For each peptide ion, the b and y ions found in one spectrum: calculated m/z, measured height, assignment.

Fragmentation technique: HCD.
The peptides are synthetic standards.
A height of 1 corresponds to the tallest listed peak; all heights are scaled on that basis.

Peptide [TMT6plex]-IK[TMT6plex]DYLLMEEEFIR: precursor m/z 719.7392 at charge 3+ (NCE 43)
408.273;1.000 b3++,
175.119;0.600 y1,
489.805;0.310 b4++,
546.347;0.300 b5++,
343.254;0.260 b1,
602.889;0.260 b6++,
564.314;0.160 y4,
435.271;0.150 y3,
1342.671;0.140 y10,
815.539;0.130 b3,
693.357;0.120 y5,
1066.524;0.110 y8,
953.440;0.100 y7,
668.409;0.090 b7++,
732.930;0.090 b8++,
288.203;0.060 y2,
797.452;0.060 b9++,
822.399;0.060 y6,
978.602;0.060 b4,
1091.687;0.060 b5,
1179.608;0.050 y9,
350.760;0.040 b2++,
1457.698;0.030 y11,
1204.771;0.020 b6

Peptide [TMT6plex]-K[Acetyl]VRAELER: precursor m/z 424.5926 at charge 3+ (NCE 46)
175.119;1.000 y1,
400.276;0.630 b1,
428.266;0.360 b5++,
328.226;0.250 b3++,
617.325;0.240 y5,
417.246;0.230 y3,
499.344;0.150 b2,
304.162;0.120 y2,
546.288;0.120 y4,
436.751;0.070 y7++,
200.642;0.050 b1++

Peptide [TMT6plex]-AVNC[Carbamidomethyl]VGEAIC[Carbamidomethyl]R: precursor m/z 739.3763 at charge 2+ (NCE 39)
301.207;1.000 b1,
175.119;0.600 y1,
519.271;0.520 y4,
674.349;0.490 b4,
400.276;0.430 b2,
959.482;0.340 b7,
514.319;0.290 b3,
1030.519;0.280 b8,
705.335;0.250 y6,
1078.477;0.240 y9,
773.418;0.220 b5,
830.439;0.190 b6,
1177.545;0.190 y10,
335.150;0.140 y2,
804.403;0.130 y7,
964.434;0.120 y8,
448.234;0.070 y3,
1143.603;0.050 b9,
648.313;0.040 y5

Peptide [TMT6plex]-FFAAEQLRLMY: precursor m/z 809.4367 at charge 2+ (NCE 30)
718.900;1.000 b10++,
596.837;0.870 b8++,
377.239;0.830 b1,
1241.635;0.640 y10,
795.424;0.590 b5,
595.344;0.430 b3,
823.449;0.420 y6,
653.379;0.380 b9++,
524.307;0.340 b2,
1094.566;0.300 y9,
666.381;0.280 b4,
923.482;0.280 b6,
1023.529;0.200 y8,
182.081;0.150 y1,
313.122;0.150 y2,
1036.567;0.100 b7

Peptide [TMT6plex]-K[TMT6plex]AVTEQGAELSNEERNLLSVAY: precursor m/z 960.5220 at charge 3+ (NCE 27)
686.895;1.000 b9++,
1221.174;1.000 b18++,
253.118;0.893 y2,
743.438;0.714 b10++,
1264.690;0.714 b19++,
1164.632;0.500 b17++,
622.374;0.464 b8++,
182.081;0.393 y1,
558.345;0.393 b6++,
494.316;0.321 b5++,
786.953;0.321 b11++,
1314.224;0.321 b20++,
908.496;0.286 b13++,
586.856;0.214 b7++,
1394.691;0.214 y12,
439.219;0.179 y4,
352.187;0.143 y3,
379.270;0.143 b3++,
973.018;0.143 b14++,
1108.090;0.143 b16++,
935.531;0.107 y8,
1051.068;0.107 b15++,
1064.573;0.107 y9,
1349.742;0.107 b21++,
429.794;0.071 b4++,
552.303;0.071 y5,
1193.616;0.071 y10,
1307.659;0.071 y11,
1507.775;0.071 y13,
329.736;0.036 b2++,
757.534;0.036 b3,
779.430;0.036 y7,
987.624;0.036 b5,
1115.682;0.036 b6,
1372.784;0.036 b9

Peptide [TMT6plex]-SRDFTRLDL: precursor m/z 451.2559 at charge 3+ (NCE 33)
294.669;1.000 b3++,
617.362;0.391 y5,
764.430;0.348 y6,
132.102;0.304 y1,
237.155;0.304 b2++,
247.129;0.261 y2,
418.727;0.174 b5++,
516.314;0.130 y4,
879.457;0.130 y7,
360.213;0.087 y3,
368.203;0.087 b4++,
317.202;0.043 b1,
496.777;0.043 b6++,
553.319;0.043 b7++